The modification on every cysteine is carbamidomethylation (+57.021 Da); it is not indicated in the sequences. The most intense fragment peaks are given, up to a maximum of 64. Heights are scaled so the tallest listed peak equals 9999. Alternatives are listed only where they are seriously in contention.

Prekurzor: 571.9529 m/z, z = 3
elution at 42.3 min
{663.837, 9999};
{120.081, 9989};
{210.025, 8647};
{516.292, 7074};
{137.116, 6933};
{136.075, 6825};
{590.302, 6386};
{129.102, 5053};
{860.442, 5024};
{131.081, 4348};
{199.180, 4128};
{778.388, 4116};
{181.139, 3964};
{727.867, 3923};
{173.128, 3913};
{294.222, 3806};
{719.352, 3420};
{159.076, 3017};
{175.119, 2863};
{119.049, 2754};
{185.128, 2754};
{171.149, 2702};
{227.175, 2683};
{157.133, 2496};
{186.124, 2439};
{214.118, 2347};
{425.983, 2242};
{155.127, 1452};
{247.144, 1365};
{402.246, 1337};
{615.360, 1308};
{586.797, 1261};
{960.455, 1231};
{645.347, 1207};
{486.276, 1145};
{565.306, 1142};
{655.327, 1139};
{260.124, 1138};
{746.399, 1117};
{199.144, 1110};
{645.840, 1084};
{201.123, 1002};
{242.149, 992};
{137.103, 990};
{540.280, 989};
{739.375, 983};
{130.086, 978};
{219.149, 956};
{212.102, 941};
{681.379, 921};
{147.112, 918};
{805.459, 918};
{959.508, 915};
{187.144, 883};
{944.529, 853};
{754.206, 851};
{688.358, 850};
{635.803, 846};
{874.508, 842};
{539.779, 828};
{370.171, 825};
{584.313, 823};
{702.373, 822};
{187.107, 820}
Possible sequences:
* SATQFTGRYHYLGGR 99%
Mods: none; Chemical formula: C76H112N24O22; Monoisotopic mass: 1712.8383 Da; Error: -0.8 ppm; Explained intensity: 39%; Bonds covered: 9 of 14; Protein match: NAD(P)H-hydrate epimerase (NAXE, Q8NCW5); Location: 247-261; Taxon: Homo sapiens
Fragment ions:
{663.837, 9999} [y11++];
{120.081, 9989} [imm. F];
{210.025, 8647} [?];
{516.292, 7074} [?];
{137.116, 6933} [?];
{136.075, 6825} [imm. Y];
{590.302, 6386} [y10++];
{129.102, 5053} [?];
{860.442, 5024} [?];
{131.081, 4348} [a2];
{199.180, 4128} [?];
{778.388, 4116} [y13++];
{181.139, 3964} [?];
{727.867, 3923} [y12++];
{173.128, 3913} [?];
{294.222, 3806} [?];
{719.352, 3420} [y12-NH3++];
{159.076, 3017} [b2];
{175.119, 2863} [y1];
{119.049, 2754} [?];
{185.128, 2754} [?];
{171.149, 2702} [?];
{227.175, 2683} [?];
{157.133, 2496} [?];
{186.124, 2439} [?];
{214.118, 2347} [?];
{425.983, 2242} [?];
{155.127, 1452} [?];
{247.144, 1365} [?];
{402.246, 1337} [y4];
{615.360, 1308} [?];
{586.797, 1261} [?];
{960.455, 1231} [?];
{645.347, 1207} [?];
{486.276, 1145} [?];
{565.306, 1142} [y5];
{655.327, 1139} [y11-NH3++];
{260.124, 1138} [b3];
{746.399, 1117} [?];
{199.144, 1110} [?];
{645.840, 1084} [?];
{201.123, 1002} [?];
{242.149, 992} [?];
{137.103, 990} [?];
{540.280, 989} [y9++ M+1];
{739.375, 983} [?];
{130.086, 978} [?];
{219.149, 956} [?];
{212.102, 941} [?];
{681.379, 921} [?];
{147.112, 918} [?];
{805.459, 918} [?];
{959.508, 915} [?];
{187.144, 883} [?];
{944.529, 853} [?];
{754.206, 851} [?];
{688.358, 850} [?];
{635.803, 846} [?];
{874.508, 842} [?];
{539.779, 828} [y9++];
{370.171, 825} [b4-H2O];
{584.313, 823} [?];
{702.373, 822} [y6];
{187.107, 820} [?]

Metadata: The sample was obtained from Homo sapiens. Conditions of this sample: strain: MDA-MB-231; material: conditioned medium (secretome); method: SILAC, Q Exactive. Enzymatic digestion was performed using trypsin. Precursors were fragmented using HCD.